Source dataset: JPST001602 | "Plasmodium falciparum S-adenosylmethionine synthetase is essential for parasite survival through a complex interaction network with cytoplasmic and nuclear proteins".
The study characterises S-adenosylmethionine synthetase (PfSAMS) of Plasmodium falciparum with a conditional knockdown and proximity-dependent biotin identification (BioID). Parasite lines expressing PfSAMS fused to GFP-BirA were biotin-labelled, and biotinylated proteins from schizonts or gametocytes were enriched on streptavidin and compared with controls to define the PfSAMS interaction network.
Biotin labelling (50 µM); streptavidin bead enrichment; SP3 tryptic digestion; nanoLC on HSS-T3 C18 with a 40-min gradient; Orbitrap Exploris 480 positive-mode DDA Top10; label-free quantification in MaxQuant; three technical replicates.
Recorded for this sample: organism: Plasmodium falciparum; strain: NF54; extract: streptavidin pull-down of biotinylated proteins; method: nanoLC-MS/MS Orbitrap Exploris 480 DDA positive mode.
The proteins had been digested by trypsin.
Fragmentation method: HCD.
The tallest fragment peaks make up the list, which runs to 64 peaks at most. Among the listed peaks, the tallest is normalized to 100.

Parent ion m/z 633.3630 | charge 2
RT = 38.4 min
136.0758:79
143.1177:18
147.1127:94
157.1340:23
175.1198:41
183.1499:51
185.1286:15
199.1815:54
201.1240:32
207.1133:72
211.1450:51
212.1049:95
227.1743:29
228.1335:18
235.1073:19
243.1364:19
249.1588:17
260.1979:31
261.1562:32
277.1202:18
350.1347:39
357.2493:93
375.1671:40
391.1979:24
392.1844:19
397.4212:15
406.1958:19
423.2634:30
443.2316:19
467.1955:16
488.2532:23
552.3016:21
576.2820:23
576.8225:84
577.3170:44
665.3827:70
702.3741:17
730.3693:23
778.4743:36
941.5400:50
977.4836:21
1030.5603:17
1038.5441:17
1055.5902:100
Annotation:
mz,ion
147.1127,y1
260.1979,y2
423.2634,y3
552.3016,y4
665.3827,y5
778.4743,y6
941.5400,y7
1055.5902,y8
576.8225,y9^2+
211.1450,b2
488.2532,b4
1038.5441,y8-NH3
183.1499,a2
199.1815,IL-CO internal
212.1049,PN internal
227.1743,IL internal
243.1364,LE internal
375.1671,PNY internal
391.1979,NYI internal
406.1958,LEY internal
136.0758,Y immonium
Putative peptide: LPNYILEYIK, 99%
PTMs: none
Chemical formula: C62H96N12O16
Calculated mass: 1264.7067 Da
Share of listed intensity explained: 61%
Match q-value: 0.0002